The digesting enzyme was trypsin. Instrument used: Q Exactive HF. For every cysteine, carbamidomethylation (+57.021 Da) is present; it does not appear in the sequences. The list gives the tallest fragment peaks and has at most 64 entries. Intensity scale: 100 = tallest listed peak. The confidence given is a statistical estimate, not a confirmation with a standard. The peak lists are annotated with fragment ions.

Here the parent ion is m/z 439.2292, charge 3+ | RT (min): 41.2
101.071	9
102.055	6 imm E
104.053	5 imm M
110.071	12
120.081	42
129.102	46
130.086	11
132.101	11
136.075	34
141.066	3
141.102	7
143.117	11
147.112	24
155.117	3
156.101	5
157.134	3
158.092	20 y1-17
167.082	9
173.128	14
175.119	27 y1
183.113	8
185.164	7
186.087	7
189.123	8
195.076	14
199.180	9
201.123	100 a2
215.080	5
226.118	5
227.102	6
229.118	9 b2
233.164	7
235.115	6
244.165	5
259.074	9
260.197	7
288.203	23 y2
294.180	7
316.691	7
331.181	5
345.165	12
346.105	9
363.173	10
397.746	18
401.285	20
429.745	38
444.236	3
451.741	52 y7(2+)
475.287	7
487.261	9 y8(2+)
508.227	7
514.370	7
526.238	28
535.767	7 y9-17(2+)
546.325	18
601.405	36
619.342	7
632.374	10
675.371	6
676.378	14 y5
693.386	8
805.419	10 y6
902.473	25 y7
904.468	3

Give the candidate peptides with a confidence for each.
1. DINAPEEMKIR (highly likely, 95%)

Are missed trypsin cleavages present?
The sequence shows 1: after K9.

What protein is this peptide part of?
Eukaryotic translation initiation factor 3 subunit E (A0A7M7G5Q9), residues 64 to 74.